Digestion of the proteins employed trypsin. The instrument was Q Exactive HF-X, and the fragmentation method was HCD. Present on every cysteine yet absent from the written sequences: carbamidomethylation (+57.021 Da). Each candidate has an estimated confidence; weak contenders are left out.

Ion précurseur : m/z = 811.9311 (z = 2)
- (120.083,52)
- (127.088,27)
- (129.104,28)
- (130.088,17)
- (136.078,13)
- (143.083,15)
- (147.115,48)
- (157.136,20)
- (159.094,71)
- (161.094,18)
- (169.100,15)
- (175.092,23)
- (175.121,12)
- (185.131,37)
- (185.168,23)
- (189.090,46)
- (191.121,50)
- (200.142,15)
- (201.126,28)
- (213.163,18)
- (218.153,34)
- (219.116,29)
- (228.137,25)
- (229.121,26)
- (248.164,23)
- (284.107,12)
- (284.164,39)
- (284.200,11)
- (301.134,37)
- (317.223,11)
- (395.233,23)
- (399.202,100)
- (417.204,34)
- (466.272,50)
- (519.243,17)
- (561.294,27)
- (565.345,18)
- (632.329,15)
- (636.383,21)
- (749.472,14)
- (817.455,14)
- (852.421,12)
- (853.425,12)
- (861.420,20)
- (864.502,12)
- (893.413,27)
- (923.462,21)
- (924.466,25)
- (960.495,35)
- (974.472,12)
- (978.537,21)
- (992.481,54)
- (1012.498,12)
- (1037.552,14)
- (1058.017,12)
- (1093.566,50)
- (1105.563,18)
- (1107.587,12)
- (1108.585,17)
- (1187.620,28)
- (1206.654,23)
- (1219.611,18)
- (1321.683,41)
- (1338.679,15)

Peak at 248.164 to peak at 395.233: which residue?
Gap of 147.069 observed, consistent with residue mass 147.068 for phenylalanine (F).

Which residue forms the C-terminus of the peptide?
Lysine (K)

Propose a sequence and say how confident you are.
STIDLDNDLAVAFTK
Conf.: 99%

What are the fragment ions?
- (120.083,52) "immonium F"
- (127.088,27) "unknown"
- (129.104,28) "y1-H2O+"
- (130.088,17) "y1-NH3+"
- (136.078,13) "unknown"
- (143.083,15) "unknown"
- (147.115,48) "y1+"
- (157.136,20) "unknown"
- (159.094,71) "unknown"
- (161.094,18) "a2+"
- (169.100,15) "unknown"
- (175.092,23) "unknown"
- (175.121,12) "unknown"
- (185.131,37) "unknown"
- (185.168,23) "unknown"
- (189.090,46) "b2+"
- (191.121,50) "unknown"
- (200.142,15) "unknown"
- (201.126,28) "unknown"
- (213.163,18) "unknown"
- (218.153,34) "unknown"
- (219.116,29) "unknown"
- (228.137,25) "unknown"
- (229.121,26) "unknown"
- (248.164,23) "y2+"
- (284.107,12) "unknown"
- (284.164,39) "b3-H2O+"
- (284.200,11) "LAV internal"
- (301.134,37) "unknown"
- (317.223,11) "unknown"
- (395.233,23) "y3+"
- (399.202,100) "unknown"
- (417.204,34) "b4+"
- (466.272,50) "y4+"
- (519.243,17) "unknown"
- (561.294,27) "unknown"
- (565.345,18) "y5+"
- (632.329,15) "unknown"
- (636.383,21) "y6+"
- (749.472,14) "y7+"
- (817.455,14) "unknown"
- (852.421,12) "unknown"
- (853.425,12) "unknown"
- (861.420,20) "unknown"
- (864.502,12) "y8+"
- (893.413,27) "unknown"
- (923.462,21) "unknown"
- (924.466,25) "unknown"
- (960.495,35) "unknown"
- (974.472,12) "unknown"
- (978.537,21) "y9+"
- (992.481,54) "unknown"
- (1012.498,12) "unknown"
- (1037.552,14) "unknown"
- (1058.017,12) "unknown"
- (1093.566,50) "y10+"
- (1105.563,18) "unknown"
- (1107.587,12) "unknown"
- (1108.585,17) "unknown"
- (1187.620,28) "unknown"
- (1206.654,23) "y11+"
- (1219.611,18) "unknown"
- (1321.683,41) "y12+"
- (1338.679,15) "unknown"